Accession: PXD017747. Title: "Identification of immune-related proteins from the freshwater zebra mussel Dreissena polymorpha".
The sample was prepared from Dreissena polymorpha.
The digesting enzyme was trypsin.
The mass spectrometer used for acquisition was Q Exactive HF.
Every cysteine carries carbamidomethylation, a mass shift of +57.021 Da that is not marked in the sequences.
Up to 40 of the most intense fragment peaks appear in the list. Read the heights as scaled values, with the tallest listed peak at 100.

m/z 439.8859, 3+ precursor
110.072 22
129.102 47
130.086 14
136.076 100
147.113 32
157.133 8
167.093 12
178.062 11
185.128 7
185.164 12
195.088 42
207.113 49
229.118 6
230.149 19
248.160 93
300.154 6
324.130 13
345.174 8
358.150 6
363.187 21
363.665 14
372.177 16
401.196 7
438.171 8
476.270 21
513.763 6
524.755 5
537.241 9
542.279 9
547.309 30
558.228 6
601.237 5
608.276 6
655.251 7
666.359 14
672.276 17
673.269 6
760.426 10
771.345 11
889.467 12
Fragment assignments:
m/z 147.113: y1
m/z 248.160: y2
m/z 363.187: y3
m/z 476.270: y4
m/z 547.309: y5
m/z 760.426: y7
m/z 889.467: y8
m/z 513.763: y9++
m/z 542.279: y10++
m/z 558.228: b5
m/z 672.276: b6
m/z 771.345: b7
m/z 129.102: y1-H2O
m/z 130.086: y1-NH3
m/z 230.149: y2-H2O
m/z 345.174: y3-H2O
m/z 655.251: b6-NH3
m/z 207.113: a2
m/z 157.133: AL-CO internal
m/z 167.093: GH-CO internal
m/z 185.128: AL internal
m/z 195.088: GH internal
m/z 229.118: LD internal
m/z 300.154: ALD internal
m/z 324.130: GHE internal
m/z 358.150: YGH internal
m/z 438.171: GHEN internal
m/z 110.072: immonium H
m/z 136.076: immonium Y
Interpretation: AYGHENVALDTK
Conf.: high, 99%
Lower-ranked matches: none
Mods: none; Molecular formula: C57H88N16O20; Calculated mass: 1316.6361 Da; Matched intensity: 86%; Organism: Dreissena polymorpha; Precursor neutral mass: 1316.636 Da